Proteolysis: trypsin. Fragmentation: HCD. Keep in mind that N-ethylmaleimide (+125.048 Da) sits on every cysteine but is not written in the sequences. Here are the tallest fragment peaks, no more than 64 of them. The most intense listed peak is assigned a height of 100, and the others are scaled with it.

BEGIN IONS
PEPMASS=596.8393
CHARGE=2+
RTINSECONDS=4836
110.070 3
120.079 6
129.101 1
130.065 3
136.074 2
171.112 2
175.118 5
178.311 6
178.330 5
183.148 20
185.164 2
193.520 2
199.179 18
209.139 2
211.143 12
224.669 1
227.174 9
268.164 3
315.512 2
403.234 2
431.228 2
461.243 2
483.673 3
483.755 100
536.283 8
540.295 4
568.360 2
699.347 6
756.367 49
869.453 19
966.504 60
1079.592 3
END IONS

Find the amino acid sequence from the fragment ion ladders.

Precursor at m/z 596.8393 and 2+, hence neutral mass 1191.664 Da.

The y series goes from the C-terminus, and its starting value is water plus a proton (19.018):
y1 175.118: +156.100 = R
y? 536.283: +361.165 = a stretch that the mass alone does not identify
y? 699.347: +163.064 = Y
y? 756.367: +57.020 = G
y? 869.453: +113.086 = L/I
y? 966.504: +97.051 = P
y? 1079.592: +113.088 = L/I
Final y -> MH+: 113.08 = L/I

What the steps support is LLPLGY(361.165 Da)R; they leave the rest open. Each L may be isoleucine.

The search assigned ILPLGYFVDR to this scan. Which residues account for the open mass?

361.165 = FVD (calculated 361.164)
Calculated mass 1191.665 Da; observed 1191.664 Da.

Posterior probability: 99%
Annotation:
- 120.079: immonium F
- 136.074: immonium Y
- 171.112: int(LG)
- 175.118: y1
- 183.148: int(LP-CO)
- 199.179: a2
- 211.143: int(LP)
- 227.174: b2
- 268.164: int(PLG)
- 431.228: int(PLGY)
- 483.755: y8++
- 536.283: y4
- 540.295: y9++
- 699.347: y5
- 756.367: y6
- 869.453: y7
- 966.504: y8
- 1079.592: y9